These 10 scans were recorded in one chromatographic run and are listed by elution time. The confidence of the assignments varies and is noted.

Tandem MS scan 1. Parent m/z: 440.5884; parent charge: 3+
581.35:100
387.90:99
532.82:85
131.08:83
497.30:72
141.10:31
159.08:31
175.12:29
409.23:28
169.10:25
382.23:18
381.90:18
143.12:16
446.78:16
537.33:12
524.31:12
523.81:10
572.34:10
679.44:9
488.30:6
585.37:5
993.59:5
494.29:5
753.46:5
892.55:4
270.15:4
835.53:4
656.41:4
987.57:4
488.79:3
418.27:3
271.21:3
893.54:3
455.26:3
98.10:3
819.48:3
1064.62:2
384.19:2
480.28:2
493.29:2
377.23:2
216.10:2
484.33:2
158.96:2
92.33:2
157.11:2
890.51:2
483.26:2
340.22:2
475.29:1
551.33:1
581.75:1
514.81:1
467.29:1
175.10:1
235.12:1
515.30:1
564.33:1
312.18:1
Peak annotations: no assignments
Interpretation: no reliable match
Measured neutral mass: 1318.743 Da

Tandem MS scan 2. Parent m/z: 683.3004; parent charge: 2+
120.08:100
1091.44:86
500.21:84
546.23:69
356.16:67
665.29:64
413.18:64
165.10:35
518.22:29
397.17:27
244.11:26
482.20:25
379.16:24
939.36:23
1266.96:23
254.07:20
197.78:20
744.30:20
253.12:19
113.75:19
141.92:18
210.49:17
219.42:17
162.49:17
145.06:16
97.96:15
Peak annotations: no assignments
Interpretation: unassigned
Measured neutral mass: 1364.586 Da

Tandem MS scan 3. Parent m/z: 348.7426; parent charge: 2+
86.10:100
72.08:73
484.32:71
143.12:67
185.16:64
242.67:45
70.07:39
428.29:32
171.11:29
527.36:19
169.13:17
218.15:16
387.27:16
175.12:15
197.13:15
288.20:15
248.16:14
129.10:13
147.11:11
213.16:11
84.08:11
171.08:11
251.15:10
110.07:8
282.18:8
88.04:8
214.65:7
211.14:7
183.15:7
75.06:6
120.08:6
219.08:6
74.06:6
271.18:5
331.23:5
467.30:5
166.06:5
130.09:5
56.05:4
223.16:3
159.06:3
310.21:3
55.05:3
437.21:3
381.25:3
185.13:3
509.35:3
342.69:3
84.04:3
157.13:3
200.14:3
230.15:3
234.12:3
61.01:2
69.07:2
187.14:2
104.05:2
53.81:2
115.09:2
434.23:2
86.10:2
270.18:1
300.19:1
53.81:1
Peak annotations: no assignments
Interpretation: unknown
Measured neutral mass: 695.471 Da

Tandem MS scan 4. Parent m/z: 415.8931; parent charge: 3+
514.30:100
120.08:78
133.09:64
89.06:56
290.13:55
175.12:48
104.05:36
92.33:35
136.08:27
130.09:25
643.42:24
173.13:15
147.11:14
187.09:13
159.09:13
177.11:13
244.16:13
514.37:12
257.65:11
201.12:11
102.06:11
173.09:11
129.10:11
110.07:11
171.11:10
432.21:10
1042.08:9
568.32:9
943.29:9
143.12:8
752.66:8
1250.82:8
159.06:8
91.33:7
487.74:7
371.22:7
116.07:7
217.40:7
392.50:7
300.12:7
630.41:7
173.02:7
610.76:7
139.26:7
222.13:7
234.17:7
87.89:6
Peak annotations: no assignments
Interpretation: unidentified
Measured neutral mass: 1244.657 Da

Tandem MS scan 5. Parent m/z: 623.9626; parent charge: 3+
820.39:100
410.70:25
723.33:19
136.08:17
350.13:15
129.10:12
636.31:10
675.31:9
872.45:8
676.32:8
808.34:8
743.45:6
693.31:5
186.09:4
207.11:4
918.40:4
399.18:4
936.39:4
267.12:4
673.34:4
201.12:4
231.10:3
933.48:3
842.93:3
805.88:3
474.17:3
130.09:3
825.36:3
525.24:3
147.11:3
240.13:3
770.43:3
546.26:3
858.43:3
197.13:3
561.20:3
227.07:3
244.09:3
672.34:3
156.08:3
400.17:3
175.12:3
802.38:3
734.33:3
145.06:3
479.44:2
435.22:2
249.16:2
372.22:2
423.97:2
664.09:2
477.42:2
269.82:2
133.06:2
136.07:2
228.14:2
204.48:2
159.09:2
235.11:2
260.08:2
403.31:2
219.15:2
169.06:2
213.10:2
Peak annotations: no assignments
Interpretation: unidentified
Measured neutral mass: 1868.866 Da

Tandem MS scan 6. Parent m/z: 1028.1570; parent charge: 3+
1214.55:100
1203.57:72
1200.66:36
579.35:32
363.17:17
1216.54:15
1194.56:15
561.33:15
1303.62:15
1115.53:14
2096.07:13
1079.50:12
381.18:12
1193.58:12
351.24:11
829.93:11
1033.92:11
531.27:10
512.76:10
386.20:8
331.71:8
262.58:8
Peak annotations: no assignments
Interpretation: unassigned
Measured neutral mass: 3081.449 Da

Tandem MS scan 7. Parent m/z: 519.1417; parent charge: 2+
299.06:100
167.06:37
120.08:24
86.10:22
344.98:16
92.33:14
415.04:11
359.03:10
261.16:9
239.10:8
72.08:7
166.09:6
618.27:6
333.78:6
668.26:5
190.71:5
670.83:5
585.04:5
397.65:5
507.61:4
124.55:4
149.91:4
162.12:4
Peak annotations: no assignments
Interpretation: unidentified
Measured neutral mass: 1036.269 Da

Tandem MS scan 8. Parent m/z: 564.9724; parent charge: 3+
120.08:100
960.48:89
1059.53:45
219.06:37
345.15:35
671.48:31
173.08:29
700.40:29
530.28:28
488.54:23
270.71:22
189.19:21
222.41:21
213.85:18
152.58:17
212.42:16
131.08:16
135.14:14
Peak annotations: no assignments
Interpretation: not identified
Measured neutral mass: 1691.895 Da

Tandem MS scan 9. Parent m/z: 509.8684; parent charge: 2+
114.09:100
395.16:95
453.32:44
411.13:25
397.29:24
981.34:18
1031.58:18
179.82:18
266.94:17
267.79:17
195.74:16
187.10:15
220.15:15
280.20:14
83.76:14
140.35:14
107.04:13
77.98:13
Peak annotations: no assignments
Interpretation: unidentified
Measured neutral mass: 1017.722 Da

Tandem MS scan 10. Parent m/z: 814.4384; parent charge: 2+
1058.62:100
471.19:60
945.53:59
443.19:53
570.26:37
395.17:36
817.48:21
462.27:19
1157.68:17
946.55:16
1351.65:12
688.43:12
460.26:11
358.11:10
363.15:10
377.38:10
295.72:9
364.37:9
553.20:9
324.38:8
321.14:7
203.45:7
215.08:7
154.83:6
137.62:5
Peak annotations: no assignments
Interpretation: no peptide assigned
Measured neutral mass: 1626.862 Da

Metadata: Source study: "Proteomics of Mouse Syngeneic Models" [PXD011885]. Source species: Mus musculus. Conditions of this sample: strain: 4T1; tumor type: breast cancer; extract: membrane-enriched fraction. Proteins were cut into peptides with trypsin. Instrument: Q Exactive; fragmentation: HCD.